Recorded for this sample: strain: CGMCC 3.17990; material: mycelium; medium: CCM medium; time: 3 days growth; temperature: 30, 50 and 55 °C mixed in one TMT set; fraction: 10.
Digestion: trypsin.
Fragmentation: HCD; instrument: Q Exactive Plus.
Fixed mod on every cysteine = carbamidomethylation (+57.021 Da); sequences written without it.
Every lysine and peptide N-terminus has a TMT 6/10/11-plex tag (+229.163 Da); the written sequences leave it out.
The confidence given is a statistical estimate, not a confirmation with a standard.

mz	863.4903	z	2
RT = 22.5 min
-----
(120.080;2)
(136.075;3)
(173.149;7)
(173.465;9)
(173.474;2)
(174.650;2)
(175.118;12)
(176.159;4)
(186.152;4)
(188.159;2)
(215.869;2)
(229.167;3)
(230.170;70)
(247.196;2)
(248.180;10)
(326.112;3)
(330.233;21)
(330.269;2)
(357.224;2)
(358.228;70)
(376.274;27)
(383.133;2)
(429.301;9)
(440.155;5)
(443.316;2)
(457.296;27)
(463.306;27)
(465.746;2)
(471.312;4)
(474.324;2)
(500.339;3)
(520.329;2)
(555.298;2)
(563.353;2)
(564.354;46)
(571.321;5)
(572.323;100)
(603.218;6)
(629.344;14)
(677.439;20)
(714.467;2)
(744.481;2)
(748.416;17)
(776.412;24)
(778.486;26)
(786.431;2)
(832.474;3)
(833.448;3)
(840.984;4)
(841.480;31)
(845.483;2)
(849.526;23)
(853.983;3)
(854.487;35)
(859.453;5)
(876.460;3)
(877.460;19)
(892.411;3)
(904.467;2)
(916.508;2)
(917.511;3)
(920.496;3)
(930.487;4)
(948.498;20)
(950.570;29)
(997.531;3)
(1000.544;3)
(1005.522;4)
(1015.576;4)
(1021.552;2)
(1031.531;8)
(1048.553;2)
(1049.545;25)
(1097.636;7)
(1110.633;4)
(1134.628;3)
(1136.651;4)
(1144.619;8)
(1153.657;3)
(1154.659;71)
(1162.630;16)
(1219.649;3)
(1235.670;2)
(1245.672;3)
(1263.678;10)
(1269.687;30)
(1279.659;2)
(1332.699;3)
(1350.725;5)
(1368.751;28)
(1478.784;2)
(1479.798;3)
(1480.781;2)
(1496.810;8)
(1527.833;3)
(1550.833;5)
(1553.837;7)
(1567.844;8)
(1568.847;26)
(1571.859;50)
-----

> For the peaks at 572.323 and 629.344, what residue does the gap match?
The separation is 57.021, consistent with glycine (G) at residue mass 57.021.

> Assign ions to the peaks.
376.274	y1
463.306	y2
564.354	y3
677.439	y4
778.486	y5
849.526	y6
950.570	y7
1097.636	y8
1154.659	y9
1269.687	y10
1368.751	y11
358.228	b1
457.296	b2
572.323	b3
629.344	b4
776.412	b5
877.460	b6
948.498	b7
1049.545	b8
1162.630	b9
1263.678	b10
1136.651	y9-H2O
555.298	b3-NH3
859.453	b6-H2O
930.487	b7-H2O
1031.531	b8-H2O
1144.619	b9-H2O
1245.672	b10-H2O
1332.699	b11-H2O
330.233	a1
429.301	a2
748.416	a5
920.496	a7
1021.552	a8
1134.628	a9
854.487	precursor-H2O(2+)
120.080	immonium F
230.170	tag ion

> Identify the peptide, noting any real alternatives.
QVDGFTATITSK (confidence 99%)